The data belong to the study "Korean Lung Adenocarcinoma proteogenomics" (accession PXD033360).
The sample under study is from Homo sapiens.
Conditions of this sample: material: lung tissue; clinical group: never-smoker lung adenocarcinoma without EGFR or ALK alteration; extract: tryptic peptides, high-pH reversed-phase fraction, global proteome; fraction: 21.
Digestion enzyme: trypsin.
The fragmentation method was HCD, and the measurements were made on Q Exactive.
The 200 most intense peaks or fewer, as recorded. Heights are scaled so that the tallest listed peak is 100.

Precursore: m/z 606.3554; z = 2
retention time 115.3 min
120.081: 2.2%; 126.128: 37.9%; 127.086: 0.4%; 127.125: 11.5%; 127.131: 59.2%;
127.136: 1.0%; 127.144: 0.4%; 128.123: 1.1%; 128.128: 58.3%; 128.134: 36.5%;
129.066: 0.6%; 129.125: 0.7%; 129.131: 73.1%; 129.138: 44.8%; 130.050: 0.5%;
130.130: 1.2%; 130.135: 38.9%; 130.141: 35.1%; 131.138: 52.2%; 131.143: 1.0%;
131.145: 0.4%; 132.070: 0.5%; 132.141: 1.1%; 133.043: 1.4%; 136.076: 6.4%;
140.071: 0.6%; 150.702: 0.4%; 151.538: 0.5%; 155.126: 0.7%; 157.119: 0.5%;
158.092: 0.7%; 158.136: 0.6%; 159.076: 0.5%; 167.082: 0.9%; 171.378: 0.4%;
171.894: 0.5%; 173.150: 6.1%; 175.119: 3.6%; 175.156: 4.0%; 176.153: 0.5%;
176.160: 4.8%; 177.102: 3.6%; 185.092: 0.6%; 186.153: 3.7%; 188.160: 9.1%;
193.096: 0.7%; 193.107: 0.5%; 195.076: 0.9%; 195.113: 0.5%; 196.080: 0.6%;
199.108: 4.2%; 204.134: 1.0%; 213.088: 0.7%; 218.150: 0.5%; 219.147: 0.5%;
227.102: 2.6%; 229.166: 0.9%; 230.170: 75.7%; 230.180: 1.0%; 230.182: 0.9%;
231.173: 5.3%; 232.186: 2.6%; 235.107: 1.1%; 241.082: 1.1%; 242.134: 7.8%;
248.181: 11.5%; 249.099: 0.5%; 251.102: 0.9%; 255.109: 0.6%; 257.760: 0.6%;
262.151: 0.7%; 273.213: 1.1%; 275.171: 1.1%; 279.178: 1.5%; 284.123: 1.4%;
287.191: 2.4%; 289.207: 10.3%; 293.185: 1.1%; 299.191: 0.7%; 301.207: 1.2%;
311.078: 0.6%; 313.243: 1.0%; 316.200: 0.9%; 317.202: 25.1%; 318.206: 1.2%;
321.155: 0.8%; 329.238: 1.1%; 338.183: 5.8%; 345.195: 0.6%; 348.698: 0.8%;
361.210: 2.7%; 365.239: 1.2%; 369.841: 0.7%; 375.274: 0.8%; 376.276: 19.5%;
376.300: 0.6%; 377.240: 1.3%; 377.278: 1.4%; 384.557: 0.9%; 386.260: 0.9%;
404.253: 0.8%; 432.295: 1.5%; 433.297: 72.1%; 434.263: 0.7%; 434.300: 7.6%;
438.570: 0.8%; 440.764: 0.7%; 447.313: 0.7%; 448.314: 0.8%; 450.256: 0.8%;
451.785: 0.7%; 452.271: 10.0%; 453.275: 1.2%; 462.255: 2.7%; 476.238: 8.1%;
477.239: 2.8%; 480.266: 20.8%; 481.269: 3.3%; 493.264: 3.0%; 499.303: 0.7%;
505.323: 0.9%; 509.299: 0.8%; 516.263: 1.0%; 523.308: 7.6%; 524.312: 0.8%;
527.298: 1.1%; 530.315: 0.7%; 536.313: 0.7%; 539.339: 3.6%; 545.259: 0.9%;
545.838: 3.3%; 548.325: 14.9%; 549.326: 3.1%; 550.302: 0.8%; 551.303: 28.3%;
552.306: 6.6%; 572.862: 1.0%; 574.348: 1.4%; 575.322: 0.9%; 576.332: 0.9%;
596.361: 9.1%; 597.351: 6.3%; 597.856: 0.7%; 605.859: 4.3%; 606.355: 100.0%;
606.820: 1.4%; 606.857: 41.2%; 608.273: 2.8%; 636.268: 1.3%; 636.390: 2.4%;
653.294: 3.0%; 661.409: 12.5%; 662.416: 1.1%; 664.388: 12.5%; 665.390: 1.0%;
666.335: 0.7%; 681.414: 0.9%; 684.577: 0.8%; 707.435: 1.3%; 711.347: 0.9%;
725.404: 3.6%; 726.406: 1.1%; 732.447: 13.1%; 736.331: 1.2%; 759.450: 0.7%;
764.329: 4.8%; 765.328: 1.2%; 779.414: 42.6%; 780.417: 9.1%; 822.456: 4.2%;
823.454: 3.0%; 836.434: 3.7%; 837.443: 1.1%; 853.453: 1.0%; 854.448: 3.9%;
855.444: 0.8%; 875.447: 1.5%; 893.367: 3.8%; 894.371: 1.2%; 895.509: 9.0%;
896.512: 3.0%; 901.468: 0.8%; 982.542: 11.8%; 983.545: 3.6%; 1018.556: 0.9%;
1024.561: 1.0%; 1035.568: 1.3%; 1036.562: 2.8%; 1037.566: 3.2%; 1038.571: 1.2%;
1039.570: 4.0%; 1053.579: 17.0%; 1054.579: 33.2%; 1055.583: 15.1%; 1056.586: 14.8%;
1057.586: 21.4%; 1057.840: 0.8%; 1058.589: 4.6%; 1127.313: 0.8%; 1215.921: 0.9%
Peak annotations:
ion	m/z
precursor(2+)	606.355
intact tag	230.170
reporter ion	129.131
y2	433.297
reporter ion	127.131
reporter ion	128.128
reporter ion	131.138
reporter ion	129.138
b5	779.414
precursor(2+) 13C	606.857
reporter ion	130.135
reporter ion	126.128
reporter ion	128.134
reporter ion	130.141
b3	551.303
b1	317.202
b2	480.266
y1	376.276
y3	548.325
y5	732.447
y4	661.409
b4	664.388
reporter ion	127.125
a1	289.207
a2	452.271
b5 13C	780.417
y6	895.509
a3	523.308
y2 13C	434.300
b3 13C	552.306
Imm-Y	136.076
precursor-18(2+)	597.351
intact tag 13C	231.173
b6	836.434
b2 13C	481.269
y3 13C	549.326
y6 13C	896.512
b2-18	462.255
a4	636.390
y1 13C	377.278
b1 13C	318.206
reporter ion	130.130
a2 13C	453.275
y4 13C	662.416
reporter ion	128.123
YA internal	235.107
b6 13C	837.443
reporter ion	127.136
b4 13C	665.390
reporter ion	131.143
a3 13C	524.312
precursor-18(2+) 13C	597.856
reporter ion	129.125
y3-18	530.315
reporter ion	131.145
Candidate: [+229.1629]-SYALDGK[+229.1629]
Reliability: 0.99
Molecular formula: C49[13C]8H92N10[15N]2O16 | Intensity explained: 74% | Source protein: Regulator of microtubule dynamics protein 3 (RMDN3, Q96TC7) | Position in protein: 299-305 | Species: Homo sapiens | Measured neutral mass: 1210.696 Da | Order not shown by the fragments: none